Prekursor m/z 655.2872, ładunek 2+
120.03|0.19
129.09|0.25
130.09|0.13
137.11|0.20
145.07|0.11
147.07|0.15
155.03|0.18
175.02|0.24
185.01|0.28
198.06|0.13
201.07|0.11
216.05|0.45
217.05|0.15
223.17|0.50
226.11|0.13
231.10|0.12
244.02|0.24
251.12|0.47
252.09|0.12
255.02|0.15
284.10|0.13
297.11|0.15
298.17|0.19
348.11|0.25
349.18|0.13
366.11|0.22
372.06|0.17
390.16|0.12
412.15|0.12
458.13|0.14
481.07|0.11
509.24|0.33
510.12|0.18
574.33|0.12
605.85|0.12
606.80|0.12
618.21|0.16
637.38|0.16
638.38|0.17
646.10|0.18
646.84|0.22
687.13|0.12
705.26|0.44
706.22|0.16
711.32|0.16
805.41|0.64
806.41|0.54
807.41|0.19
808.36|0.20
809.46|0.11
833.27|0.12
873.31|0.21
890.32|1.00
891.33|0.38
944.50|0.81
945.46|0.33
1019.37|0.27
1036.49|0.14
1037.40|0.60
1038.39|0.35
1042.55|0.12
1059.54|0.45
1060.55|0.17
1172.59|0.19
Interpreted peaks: 185.01 y1; 298.17 y2; 458.13 y3; 618.21 y4; 705.26 y5; 833.27 y6; 890.32 y7; 1037.40 y8; 145.07 b2; 873.31 y7-NH3; 1019.37 y8-H2O; 255.02 b3-H2O; 646.10 precursor-H2O++; 120.03 imm(F); 706.22 y5 M+1; 891.33 y7 M+1; 1038.39 y8 M+1
Ranking:
  GSQFGQSC(cam)C(cam)LR(+10), probability 0.99
Monoisotopic mass: 1308.5579 Da | Precursor error: +1.5 ppm | Bonds covered: 9 of 10 | Protein: Bifunctional glutamate/proline--tRNA ligase (EPRS1, P07814) | Protein's organism: Homo sapiens

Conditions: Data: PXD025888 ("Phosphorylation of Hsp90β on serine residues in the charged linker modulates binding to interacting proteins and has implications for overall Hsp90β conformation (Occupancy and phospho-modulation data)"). The analysed material came from Homo sapiens. The instrument used was Orbitrap Fusion. Fragment tolerance: 0.5 m/z.